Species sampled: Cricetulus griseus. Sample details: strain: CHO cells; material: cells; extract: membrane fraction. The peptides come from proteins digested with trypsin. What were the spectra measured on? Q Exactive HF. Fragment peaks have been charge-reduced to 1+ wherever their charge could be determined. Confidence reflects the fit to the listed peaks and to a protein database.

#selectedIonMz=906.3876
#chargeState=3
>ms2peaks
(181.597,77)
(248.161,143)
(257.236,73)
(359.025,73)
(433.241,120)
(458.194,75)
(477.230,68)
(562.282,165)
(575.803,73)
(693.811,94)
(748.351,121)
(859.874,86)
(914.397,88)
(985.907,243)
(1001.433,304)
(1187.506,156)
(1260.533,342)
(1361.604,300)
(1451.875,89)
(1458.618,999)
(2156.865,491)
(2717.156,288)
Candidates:
1) ARGGQASEEDADRNGGPGEDADEGQTK	0.90
Modifications: none | Theoretical neutral mass: 2716.1557 Da | Matched intensity: 37% | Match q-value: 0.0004 | From protein: Cell growth-regulating nucleolar protein (Lyar, G3GWE6) | Position in protein: 241-267 | Species: Cricetulus griseus | Residues the ladder does not order: A1-D10, A11-D12, R13-N14, G15-D20, A21-D22, G24-Q25, T26-K27
Fragment ions:
* 1260.533 = y13
* 1001.433 = b10
* 2717.156 = precursor
* 562.282 = y5
* 1187.506 = b12
* 248.161 = y2
* 748.351 = y7
* 433.241 = y4